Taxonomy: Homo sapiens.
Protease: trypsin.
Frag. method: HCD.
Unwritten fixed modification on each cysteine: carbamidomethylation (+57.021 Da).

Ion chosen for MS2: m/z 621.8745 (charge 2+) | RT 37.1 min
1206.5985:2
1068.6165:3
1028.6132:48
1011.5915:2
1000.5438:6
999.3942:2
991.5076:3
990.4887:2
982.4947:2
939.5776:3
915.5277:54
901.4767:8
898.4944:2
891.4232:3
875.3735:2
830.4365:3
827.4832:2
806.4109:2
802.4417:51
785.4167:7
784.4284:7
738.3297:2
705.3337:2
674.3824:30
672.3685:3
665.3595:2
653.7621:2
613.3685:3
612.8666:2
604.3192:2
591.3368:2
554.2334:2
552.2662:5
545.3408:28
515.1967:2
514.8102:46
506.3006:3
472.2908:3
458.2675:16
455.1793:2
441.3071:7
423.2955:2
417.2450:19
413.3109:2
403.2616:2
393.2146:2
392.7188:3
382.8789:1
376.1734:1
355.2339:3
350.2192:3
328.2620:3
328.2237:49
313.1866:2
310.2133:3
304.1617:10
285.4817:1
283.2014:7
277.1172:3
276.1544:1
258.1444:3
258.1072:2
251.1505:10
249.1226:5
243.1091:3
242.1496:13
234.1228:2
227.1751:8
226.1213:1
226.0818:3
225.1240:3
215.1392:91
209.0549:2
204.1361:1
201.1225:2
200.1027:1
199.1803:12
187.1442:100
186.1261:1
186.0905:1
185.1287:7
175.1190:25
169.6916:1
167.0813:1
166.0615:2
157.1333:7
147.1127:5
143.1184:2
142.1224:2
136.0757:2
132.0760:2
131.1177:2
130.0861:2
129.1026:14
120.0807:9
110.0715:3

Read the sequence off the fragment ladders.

For the precursor at m/z 621.8745 in charge state 2+, the neutral mass is 1241.734 Da.

From the C-terminus, the y series, with water plus one proton (19.018) as its origin:
y1 175.1190: +156.1012 = R
y2 304.1617: +129.0427 = E
y3 417.2450: +113.0833 = L/I
y4 545.3408: +128.0958 = K
y5 674.3824: +129.0416 = E
y6 802.4417: +128.0593 = Q
y7 915.5277: +113.0860 = L/I
y8 1028.6132: +113.0855 = L/I
Remainder from the last y ion to MH+: 214.13 = a gap that may be L/I + T (this step gives no order)

Stepping through the b ions from the N-terminus, beginning from a proton (1.007):
b2 215.1392: +214.1319 = a gap that may be L/I + T (this step gives no order)
b3 328.2237: +113.0845 = L/I
b4 441.3071: +113.0834 = L/I

Combined: [gap 214.1319]LLQEKLER. These steps give only the mass of each gap. Each L may be isoleucine.

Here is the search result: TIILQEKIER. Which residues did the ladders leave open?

214.1319 Da is TI, whose residues add up to 214.132.
Its calculated mass is 1241.734 Da, and the precursor gives 1241.734.

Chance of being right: 0.99
Fragment ions: 187.1442 a2, 215.1392 b2, 915.5277 y7, 802.4417 y6, 328.2237 b3, 1028.6132 y8, 514.8102 y8 2+, 674.3824 y5, 545.3408 y4, 175.1190 y1, 417.2450 y3, 458.2675 y7 2+, 242.1496 LQ internal, 199.1803 II-CO internal, 304.1617 y2, 227.1751 II internal, 441.3071 b4, 785.4167 y6-NH3, 784.4284 y6-H2O, 258.1444 EK internal, 310.2133 b3-H2O, 613.3685 precursor-H2O 2+ M+1, 355.2339 ILQ internal, 392.7188 y6-H2O 2+, 506.3006 y8-NH3 2+, 393.2146 y6-NH3 2+, 423.2955 b4-H2O, 413.3109 a4, 612.8666 precursor-H2O 2+, 898.4944 y7-NH3, 1011.5915 y8-NH3, 258.1072 QE internal